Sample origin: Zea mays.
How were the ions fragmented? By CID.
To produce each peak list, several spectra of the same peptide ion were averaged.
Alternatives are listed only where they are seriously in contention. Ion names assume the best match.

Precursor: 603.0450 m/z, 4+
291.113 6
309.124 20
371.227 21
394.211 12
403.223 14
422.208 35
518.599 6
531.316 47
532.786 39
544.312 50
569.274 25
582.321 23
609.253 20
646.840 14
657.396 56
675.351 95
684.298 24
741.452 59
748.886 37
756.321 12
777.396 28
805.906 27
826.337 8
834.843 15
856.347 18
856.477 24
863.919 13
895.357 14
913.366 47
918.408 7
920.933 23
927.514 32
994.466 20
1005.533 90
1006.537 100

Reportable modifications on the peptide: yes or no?
No, nothing to report.

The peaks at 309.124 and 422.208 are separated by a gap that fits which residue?
Observed difference: 113.084. Matching residue: leucine or isoleucine (L/I). Residue mass: 113.084.

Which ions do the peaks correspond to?
291.113 -> b3-H2O, 309.124 -> b3, 371.227 -> y6²⁺, 394.211 -> a4, 403.223 -> y3, 422.208 -> b4, 518.599 -> y14³⁺, 531.316 -> y4, 532.786 -> y9²⁺, 569.274 -> b5, 582.321 -> y10²⁺, 646.840 -> y11²⁺, 675.351 -> y12²⁺, 684.298 -> b6, 741.452 -> y6, 748.886 -> y13²⁺, 777.396 -> y14²⁺, 805.906 -> y15²⁺, 826.337 -> b16-NH3²⁺, 834.843 -> b16²⁺, 856.347 -> b8, 856.477 -> y7, 895.357 -> b9-H2O, 913.366 -> b9, 920.933 -> y17²⁺, 927.514 -> y8, 994.466 -> y18²⁺

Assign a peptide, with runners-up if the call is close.
GHNIFDDGGFGEVHADPIKVER, probability 0.99

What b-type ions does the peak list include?
b3, b4, b5, b6, b8, b9 and b16.

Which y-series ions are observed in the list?
y3, y4, y6, y7, y8, y9, y10, y11, y12, y13, y14, y15, y17 and y18.

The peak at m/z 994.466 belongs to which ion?
At m/z 994.466: y18²⁺, corresponding to the last 18 residues (FDDGGFGEVHADPIKVER), charge 2+.